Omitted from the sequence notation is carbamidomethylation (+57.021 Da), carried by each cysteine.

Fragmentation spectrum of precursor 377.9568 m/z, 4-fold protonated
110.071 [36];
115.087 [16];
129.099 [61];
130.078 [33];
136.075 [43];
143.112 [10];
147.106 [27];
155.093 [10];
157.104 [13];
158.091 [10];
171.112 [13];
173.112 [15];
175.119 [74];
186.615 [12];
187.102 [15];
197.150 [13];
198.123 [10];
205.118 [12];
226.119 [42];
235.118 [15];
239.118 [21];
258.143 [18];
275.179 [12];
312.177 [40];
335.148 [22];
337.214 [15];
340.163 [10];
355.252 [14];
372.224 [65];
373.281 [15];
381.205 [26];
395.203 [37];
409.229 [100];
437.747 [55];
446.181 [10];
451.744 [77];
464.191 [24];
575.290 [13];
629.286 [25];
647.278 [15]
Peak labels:
175.119 y1
312.177 y2
409.229 y3
205.118 y3^2
395.203 b6^2
451.744 b7^2
158.091 y1-NH3
110.071 immonium H
136.075 immonium Y
Leading candidate: ERRPSYLPTPHR
Est. probability: 90%
Elemental formula: C66H105N23O18; Theoretical neutral mass: 1507.8008 Da; Precursor mass error: -1.8 ppm; Explained intensity: 39%; Bond coverage: 5 of 11; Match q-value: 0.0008; Protein's organism: Mus musculus

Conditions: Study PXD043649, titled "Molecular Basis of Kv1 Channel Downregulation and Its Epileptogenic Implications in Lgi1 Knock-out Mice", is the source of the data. Source organism: Mus musculus. Sample details: extract: anti-Kv1.2 immunoprecipitate (CHAPS-solubilised). Protease for the digest: trypsin. Measurements were performed with Q Exactive as the instrument.